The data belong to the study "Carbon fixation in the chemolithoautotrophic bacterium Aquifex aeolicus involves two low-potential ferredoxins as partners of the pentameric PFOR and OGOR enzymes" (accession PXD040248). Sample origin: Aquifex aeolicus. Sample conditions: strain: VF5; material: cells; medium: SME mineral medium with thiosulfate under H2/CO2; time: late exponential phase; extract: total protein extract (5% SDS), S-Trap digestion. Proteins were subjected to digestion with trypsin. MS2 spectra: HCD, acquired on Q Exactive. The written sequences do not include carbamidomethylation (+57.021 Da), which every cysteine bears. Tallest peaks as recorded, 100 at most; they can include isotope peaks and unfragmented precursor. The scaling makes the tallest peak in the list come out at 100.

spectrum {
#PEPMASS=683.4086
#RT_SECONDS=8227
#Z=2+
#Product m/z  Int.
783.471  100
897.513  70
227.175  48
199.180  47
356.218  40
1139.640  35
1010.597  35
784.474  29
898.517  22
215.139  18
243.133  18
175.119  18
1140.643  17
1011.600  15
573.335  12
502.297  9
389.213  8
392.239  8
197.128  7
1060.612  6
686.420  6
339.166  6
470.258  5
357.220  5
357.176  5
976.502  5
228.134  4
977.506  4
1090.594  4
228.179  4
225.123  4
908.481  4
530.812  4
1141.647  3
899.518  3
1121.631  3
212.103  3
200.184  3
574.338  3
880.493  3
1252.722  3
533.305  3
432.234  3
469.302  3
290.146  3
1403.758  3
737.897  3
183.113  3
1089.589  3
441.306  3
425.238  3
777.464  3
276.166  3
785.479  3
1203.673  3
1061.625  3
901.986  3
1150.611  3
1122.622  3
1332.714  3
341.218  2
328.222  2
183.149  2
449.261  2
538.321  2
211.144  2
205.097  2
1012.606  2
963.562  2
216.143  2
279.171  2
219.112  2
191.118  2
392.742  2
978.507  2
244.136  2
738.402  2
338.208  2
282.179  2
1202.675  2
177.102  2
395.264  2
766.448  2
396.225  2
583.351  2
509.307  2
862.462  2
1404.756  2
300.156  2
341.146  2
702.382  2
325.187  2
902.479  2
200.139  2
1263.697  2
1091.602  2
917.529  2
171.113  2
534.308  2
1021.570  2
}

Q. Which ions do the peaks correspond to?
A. 175.12 (y1), 290.15 (y2), 389.21 (y3), 502.30 (y4), 573.34 (y5), 686.42 (y6), 783.47 (y7), 392.24 (y7(2+)), 897.51 (y8), 449.26 (y8(2+)), 1010.60 (y9), 1139.64 (y10), 1252.72 (y11), 227.18 (b2), 356.22 (b3), 469.30 (b4), 766.45 (y7-NH3), 880.49 (y8-NH3), 1121.63 (y10-H2O), 338.21 (b3-H2O), 199.18 (a2), 328.22 (a3), 441.31 (a4), 183.15 (internal-PL-CO), 200.14 (internal-IN-CO), 211.14 (internal-PL), 212.10 (internal-NP), 215.14 (internal-LE-CO), 225.12 (internal-LE-H2O), 228.13 (internal-IN), 243.13 (internal-LE), 282.18 (internal-PLA), 325.19 (internal-INP), 339.17 (internal-EIN-H2O), 357.18 (internal-EIN), 395.26 (internal-PLAI), 396.23 (internal-NPLA), 470.26 (internal-LEIN), 200.18 (a2 13C), 216.14 (internal-LE-CO 13C), 228.18 (b2 13C), 244.14 (internal-LE 13C), 357.22 (b3 13C), 392.74 (y7(2+) 13C), 574.34 (y5 13C), 784.47 (y7 13C), 785.48 (y7 13C2), 898.52 (y8 13C), 899.52 (y8 13C2), 1011.60 (y9 13C), 1012.61 (y9 13C2), 1140.64 (y10 13C), 1141.65 (y10 13C2)

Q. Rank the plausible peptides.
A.
  LLEINPLAIVDR - 99%

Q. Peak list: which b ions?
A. b2, b3 and b4.